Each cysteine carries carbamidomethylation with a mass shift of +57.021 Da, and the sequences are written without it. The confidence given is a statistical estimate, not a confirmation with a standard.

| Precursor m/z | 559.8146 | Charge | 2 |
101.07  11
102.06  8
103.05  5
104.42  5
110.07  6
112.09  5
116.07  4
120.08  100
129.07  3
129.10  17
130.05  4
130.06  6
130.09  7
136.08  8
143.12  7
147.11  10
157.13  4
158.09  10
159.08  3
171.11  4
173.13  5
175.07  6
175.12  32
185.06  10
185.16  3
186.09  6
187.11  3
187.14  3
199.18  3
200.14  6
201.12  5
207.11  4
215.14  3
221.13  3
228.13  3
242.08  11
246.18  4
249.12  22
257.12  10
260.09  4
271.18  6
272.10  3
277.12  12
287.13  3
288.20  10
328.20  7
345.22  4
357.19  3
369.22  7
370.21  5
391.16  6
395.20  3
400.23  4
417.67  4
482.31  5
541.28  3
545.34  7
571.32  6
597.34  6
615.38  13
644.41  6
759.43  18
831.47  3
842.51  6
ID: FENIGAQLVK (99%)
Molecular formula: C51H83N13O15
Error: +1.3 ppm
Source protein: Chaperonin GroEL (groEL, Q7WNS4)
Protein positions: 66-75
Organism: Bordetella bronchiseptica
Precursor neutral mass: 1117.615 Da
Peak identities:
120.08,imm(F)
249.12,a2
129.10,y1-H2O
615.38,y6
277.12,b2
101.07,imm(Q)
147.11,y1
257.12,int(GAQ)
102.06,imm(E)
130.09,y1-NH3
391.16,b3
842.51,y8
370.21,int(IGAQ)
246.18,y2

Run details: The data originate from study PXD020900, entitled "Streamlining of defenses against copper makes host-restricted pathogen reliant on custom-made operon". In terms of species, the sample is from Bordetella bronchiseptica. Sample conditions: material: cells; medium: Stainer-Scholte medium. Cleaved with trypsin. Spectra were acquired on Q Exactive.